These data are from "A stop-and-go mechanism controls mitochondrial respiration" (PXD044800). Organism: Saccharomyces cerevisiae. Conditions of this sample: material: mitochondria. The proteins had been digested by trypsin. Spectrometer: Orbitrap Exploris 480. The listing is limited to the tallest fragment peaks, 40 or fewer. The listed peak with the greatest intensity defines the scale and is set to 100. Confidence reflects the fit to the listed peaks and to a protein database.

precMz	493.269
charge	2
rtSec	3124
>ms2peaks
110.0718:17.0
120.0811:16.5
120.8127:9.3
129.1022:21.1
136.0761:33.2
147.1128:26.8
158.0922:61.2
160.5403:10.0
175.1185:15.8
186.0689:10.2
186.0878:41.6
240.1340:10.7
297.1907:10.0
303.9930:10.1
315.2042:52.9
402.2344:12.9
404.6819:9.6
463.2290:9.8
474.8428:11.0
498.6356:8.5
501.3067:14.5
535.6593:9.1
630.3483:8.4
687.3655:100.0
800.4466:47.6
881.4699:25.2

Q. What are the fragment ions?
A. 147.1128 (y1 +K), 315.2042 (y3 +PA), 402.2344 (y4 +S), 501.3067 (y5 +V), 630.3483 (y6 +E), 687.3655 (y7 +G), 800.4466 (y8 +L), 186.0878 (b2 +NA), 129.1022 (y1-H2O), 297.1907 (y3-H2O), 158.0922 (a2)

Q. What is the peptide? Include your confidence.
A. NALGEVSPAK
Confidence: 99%

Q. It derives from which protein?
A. Genetic interactor of prohibitin 5, mitochondrial (GEP5, Q12393), residues 205 to 214.